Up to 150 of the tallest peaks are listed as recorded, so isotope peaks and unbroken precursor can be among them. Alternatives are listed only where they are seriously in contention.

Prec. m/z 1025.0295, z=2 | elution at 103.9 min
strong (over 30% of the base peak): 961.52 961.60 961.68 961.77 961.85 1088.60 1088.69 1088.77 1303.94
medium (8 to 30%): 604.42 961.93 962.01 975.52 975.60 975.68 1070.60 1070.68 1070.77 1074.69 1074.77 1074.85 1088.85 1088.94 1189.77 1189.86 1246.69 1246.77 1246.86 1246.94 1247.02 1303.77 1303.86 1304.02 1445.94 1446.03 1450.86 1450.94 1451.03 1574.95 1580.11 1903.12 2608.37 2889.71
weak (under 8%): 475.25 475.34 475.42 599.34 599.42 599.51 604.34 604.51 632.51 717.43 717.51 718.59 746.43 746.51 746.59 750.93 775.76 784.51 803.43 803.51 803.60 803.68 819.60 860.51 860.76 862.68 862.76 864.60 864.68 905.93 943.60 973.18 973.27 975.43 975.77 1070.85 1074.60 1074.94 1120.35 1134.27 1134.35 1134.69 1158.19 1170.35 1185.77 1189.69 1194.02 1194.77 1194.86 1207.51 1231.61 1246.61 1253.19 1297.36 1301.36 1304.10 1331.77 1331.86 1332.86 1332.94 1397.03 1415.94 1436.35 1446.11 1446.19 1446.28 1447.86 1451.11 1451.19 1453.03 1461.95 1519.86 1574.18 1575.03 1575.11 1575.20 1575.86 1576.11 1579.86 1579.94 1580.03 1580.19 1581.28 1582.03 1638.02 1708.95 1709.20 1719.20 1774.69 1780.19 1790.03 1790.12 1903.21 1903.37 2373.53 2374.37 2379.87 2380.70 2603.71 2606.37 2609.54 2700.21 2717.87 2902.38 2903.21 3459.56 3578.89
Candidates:
- GLVAEEFGGDIPFIEGSAIK	good, 90%
Chemical formula: C94H145N21O30 | Cleavages seen: 16 of 19 | Protein: Translation initiation factor IF-2 (infB, Q6MTQ0) | Location: 249-268 | Observed mass: 2048.044 Da | Cleavage: one end was not made by the enzyme
Assigned peaks: 475.34 [y5]; 604.42 [y6]; 717.51 [y7]; 864.60 [y8]; 961.68 [y9]; 1074.77 [y10]; 1189.86 [y11]; 1246.94 [y12]; 1303.94 [y13]; 1450.94 [y14]; 1580.11 [y15]; 1709.20 [y16]; 1780.19 [y17]; 599.51 [b6]; 746.51 [b7]; 803.60 [b8]; 860.51 [b9]; 975.68 [b10]; 1088.69 [b11]; 1185.77 [b12]; 1332.86 [b13]; 1445.94 [b14]; 1574.95 [b15]; 1719.20 [b17]; 1790.12 [b18]; 1903.12 [b19]; 1070.77 [b11-H2O]

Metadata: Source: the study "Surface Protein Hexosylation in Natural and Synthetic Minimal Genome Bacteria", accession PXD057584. Species in the dataset: Mycoplasmoides genitalium G37 and Mycoplasma mycoides subsp. capri str. GM12. Experimental condition: strain: JCVI-Syn3A; material: membrane-enriched cell fraction; genotype: synthetic minimal genome; medium: SP4 medium with 3 mg/mL maltose; time: stationary phase; extract: trypsin/Lys-C digest, C18 cleanup. Cleavage enzyme: trypsin. Instrument = LTQ Orbitrap Velos Pro. The fragment scans are low resolution (about ±0.5 m/z).